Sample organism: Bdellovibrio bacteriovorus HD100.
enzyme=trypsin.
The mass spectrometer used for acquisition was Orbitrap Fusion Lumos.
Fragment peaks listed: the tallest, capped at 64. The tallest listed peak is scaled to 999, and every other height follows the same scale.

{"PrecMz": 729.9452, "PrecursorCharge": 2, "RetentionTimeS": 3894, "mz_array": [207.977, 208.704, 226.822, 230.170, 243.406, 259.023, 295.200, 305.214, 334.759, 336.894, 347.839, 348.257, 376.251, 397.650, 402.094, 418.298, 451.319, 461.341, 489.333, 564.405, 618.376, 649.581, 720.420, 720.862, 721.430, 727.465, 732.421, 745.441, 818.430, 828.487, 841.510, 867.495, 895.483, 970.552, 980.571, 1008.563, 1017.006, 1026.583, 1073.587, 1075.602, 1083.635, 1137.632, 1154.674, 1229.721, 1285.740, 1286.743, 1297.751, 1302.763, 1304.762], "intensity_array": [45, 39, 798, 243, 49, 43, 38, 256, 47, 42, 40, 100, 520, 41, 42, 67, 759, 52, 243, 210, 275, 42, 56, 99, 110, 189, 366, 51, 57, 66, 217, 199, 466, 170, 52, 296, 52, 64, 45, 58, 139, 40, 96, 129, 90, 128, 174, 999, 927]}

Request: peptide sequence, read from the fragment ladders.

Precursor m/z 729.9452 at 2+ works out to 1457.876 Da neutral mass.

From the C-terminus, the y series, with water plus one proton (19.018) as its origin:
y1 451.319: +432.301 = K(+304.21)
y2 564.405: +113.086 = L/I
y3 727.465: +163.060 = Y
y4 841.510: +114.045 = N
y5 970.552: +129.042 = E
y6 1083.635: +113.083 = L/I
Spacing between the final y ion and MH+: 375.25 = A with the terminal +304.21

b series read N-terminus first; origin at a proton (1.007):
b1 376.251: +375.244 = A with the terminal +304.21
b2 489.333: +113.082 = L/I
b3 618.376: +129.043 = E
b4 732.421: +114.045 = N
b5 895.483: +163.062 = Y
b6 1008.563: +113.080 = L/I
Remaining mass between the last b ion and MH+ - H2O: 432.31 = K(+304.21)

The spectrum is assigned to (+304.21)-AIENYIK(+304.21), calculated mass 1457.874 Da. Telling L from I takes more than these masses.

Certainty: confident
Peak assignments:
305.214,cleaved tag
348.257,a1
376.251,b1
451.319,y1
461.341,a2
489.333,b2
564.405,y2
618.376,b3
721.430,p-NH3++
727.465,y3
732.421,b4
841.510,y4
895.483,b5
970.552,y5
980.571,a6
1008.563,b6
1083.635,y6